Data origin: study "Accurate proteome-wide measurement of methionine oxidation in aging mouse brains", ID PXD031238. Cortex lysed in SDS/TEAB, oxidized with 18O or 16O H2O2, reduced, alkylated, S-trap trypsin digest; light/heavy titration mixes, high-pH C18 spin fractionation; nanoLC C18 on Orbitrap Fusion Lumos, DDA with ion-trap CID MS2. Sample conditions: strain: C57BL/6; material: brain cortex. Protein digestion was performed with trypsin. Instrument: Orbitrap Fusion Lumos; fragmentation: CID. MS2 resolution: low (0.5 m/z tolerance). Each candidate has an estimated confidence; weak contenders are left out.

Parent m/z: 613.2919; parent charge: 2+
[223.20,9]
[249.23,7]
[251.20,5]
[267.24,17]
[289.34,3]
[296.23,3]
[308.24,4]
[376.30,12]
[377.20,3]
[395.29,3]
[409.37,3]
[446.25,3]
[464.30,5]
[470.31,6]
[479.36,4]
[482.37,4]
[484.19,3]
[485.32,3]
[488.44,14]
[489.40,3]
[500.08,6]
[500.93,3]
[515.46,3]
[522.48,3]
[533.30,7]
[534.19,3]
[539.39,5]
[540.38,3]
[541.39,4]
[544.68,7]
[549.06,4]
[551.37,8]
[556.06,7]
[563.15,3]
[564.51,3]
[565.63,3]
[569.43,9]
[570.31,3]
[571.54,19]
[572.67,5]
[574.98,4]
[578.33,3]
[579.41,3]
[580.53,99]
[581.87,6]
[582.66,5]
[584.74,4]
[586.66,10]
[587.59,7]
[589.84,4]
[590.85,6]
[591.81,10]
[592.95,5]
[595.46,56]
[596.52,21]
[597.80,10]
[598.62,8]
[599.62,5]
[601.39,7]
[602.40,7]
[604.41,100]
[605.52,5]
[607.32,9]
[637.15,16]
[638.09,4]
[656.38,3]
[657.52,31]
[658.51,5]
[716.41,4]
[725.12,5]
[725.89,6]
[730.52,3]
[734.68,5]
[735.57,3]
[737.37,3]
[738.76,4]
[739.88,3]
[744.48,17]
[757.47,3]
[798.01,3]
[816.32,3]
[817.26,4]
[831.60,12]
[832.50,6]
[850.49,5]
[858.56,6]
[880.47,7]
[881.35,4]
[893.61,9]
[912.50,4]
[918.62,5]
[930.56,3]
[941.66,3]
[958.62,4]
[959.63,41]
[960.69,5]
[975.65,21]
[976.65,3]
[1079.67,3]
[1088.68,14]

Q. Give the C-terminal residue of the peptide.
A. Residue: arginine (R).

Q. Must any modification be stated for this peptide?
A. Negative.

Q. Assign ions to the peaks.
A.
  604.41 parent-H2O^2+
  657.52 y6
  975.65 y10
  744.48 y7
  488.44 y10^2+
  376.30 y3
  831.60 y8
  569.43 b6
  223.20 a2
  551.37 b6-H2O
  251.20 b2
  850.49 b9
  918.62 y9
  464.30 b5-H2O
  658.51 y6 M+1
  958.62 y10-NH3
  482.37 b5
  308.24 b3
  395.29 b4
  976.65 y10 M+1
  489.40 y4
  570.31 b6 M+1
  737.37 b8
  289.34 y2

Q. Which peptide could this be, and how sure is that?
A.
1. SYGSSSPALSNR, 0.99

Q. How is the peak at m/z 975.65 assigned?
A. The identity of the m/z 975.65 peak is y10: the last 10 residues (GSSSPALSNR), charge 1+.

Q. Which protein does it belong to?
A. Gamma-aminobutyric acid type B receptor subunit 1 (Gabbr1, Q9WV18), residues 265 to 276.